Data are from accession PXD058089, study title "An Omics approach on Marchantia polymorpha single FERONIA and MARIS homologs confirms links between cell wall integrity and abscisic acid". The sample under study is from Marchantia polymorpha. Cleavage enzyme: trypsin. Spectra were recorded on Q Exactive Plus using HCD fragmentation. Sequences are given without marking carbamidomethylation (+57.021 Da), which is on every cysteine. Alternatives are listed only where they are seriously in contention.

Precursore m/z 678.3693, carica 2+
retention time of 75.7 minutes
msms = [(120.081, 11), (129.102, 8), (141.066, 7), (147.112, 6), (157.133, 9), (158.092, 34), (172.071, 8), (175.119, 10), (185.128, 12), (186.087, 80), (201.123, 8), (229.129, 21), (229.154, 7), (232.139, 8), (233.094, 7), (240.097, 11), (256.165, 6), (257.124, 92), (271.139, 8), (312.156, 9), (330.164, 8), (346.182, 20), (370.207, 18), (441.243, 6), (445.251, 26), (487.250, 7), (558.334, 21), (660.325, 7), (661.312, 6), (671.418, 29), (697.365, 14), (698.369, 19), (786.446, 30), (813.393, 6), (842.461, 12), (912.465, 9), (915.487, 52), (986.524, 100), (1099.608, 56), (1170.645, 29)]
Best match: NAALAEDLLVNGR - 99%
PTMs: none
Formula: C57H98N18O20
Monoisotopic mass: 1354.7205 Da
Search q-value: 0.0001
Order taken from the database: N1-A2
Assigned peaks:
157.13: AL-CO internal
158.09: a2
172.07: NG internal
175.12: y1
185.13: AL internal
186.09: b2
229.13: a3
232.14: y2
240.10: b3-NH3
256.17: AAL internal
257.12: b3
271.14: VNG internal
346.18: y3
370.21: b4
441.24: b5
445.25: y4
558.33: y5
671.42: y6
786.45: y7
915.49: y8
986.52: y9
1099.61: y10
1170.65: y11